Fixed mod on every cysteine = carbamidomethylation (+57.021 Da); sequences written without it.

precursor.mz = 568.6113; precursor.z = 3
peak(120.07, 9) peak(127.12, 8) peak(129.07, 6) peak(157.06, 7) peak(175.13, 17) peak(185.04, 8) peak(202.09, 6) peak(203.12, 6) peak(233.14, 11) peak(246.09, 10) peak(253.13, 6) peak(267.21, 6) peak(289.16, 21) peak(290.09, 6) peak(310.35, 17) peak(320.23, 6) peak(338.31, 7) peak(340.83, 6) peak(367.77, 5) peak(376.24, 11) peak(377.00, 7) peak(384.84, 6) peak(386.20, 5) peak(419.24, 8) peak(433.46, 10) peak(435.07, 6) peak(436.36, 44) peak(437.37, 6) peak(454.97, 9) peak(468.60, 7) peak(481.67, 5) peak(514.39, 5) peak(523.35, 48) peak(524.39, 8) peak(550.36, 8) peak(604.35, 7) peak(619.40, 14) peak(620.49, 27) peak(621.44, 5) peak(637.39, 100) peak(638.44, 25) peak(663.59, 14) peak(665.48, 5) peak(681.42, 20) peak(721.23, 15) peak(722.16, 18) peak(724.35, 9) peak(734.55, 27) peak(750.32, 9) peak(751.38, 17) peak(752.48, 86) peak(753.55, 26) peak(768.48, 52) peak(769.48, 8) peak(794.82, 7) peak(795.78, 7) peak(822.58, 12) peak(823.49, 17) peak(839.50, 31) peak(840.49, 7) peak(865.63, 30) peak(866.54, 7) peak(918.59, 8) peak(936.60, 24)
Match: EAHETLAIAMNSFGGR
Estimated confidence: confident, 99%
Alternative assignments: nothing close
Modifications: none
Chemical formula: C72H114N22O24S
Calculated mass: 1702.8097 Da
Error: +1.4 ppm
Share of listed intensity explained: 63%
Bond coverage: 9 of 15
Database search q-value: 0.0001
Measured neutral mass: 1702.812 Da
Order not shown by the fragments: E1-H3, E4-L6, A7-I8
Ion assignments:
120.07  imm. F
175.13  y1
289.16  y3
320.23  b3-H2O
338.31  b3
384.84  y7^2
419.24  y4-NH3
433.46  b8^2
436.36  y4
437.37  y4 isotope
523.35  y5
524.39  y5 isotope
550.36  b5-H2O
619.40  y12^2 or y6-H2O
637.39  y6
638.44  y6 isotope
681.42  b6
751.38  y7-NH3
752.48  b7 or y14^2
768.48  y7
769.48  y7 isotope
839.50  y8
840.49  y8 isotope
865.63  b8
866.54  b8 isotope
918.59  b9-H2O
936.60  b9

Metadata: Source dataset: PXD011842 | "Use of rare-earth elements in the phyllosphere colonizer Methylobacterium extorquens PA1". The biological material was derived from Methylorubrum extorquens PA1. Sample conditions: strain: PA1; material: bacterial cells. Digested with trypsin. The fragmentation method was HCD, and the measurements were made on Orbitrap Fusion. Fragments were measured at unit resolution, so match them within 0.5 m/z.